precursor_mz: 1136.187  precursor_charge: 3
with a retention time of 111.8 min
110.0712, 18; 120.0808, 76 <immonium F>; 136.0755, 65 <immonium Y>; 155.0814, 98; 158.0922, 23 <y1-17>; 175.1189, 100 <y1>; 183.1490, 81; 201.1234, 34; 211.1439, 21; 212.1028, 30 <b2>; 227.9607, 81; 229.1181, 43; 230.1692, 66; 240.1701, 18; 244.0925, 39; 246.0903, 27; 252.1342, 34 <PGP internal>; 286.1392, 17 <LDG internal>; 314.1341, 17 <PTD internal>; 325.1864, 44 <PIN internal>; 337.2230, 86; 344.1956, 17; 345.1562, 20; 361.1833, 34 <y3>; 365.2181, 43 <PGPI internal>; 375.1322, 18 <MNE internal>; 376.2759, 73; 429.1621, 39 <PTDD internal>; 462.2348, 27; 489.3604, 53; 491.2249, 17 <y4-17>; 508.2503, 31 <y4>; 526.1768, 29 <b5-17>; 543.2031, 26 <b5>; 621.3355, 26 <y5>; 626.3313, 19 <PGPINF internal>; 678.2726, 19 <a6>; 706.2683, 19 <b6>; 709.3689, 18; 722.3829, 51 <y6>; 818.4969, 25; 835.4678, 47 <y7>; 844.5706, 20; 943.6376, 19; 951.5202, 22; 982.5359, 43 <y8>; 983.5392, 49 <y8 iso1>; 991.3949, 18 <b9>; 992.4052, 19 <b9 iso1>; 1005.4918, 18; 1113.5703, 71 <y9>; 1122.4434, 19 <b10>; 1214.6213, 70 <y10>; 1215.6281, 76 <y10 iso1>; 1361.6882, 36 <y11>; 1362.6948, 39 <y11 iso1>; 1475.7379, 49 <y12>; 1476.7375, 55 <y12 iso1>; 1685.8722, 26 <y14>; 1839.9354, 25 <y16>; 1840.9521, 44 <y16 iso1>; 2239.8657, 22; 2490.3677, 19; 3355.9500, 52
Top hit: NPTDDYLDGMMNEAPGPINFTMFLTLFGER (prob. 0.99)
Mods: none
Formula: C151H224N36O48S3
Monoisotopic mass: 3405.5356 Da
Intensity explained: 59%
Bond coverage: 18 of 29
Source protein: Myosin regulatory light chain sqh (sqh, P40423)
Residues: 66-95
Organism: Drosophila melanogaster

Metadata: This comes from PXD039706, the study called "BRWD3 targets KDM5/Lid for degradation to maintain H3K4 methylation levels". The origin of the sample is Drosophila melanogaster. Sample details: material: embryos; time: 18-24 h after egg laying; extract: anti-HA immunoprecipitation; mixed conditions: BRWD3-HA IP and Oregon-R control IP, 3 replicates each. Enzymatic digestion was performed using trypsin. The mass spectrometer used was Orbitrap Fusion, with HCD as the fragmentation method.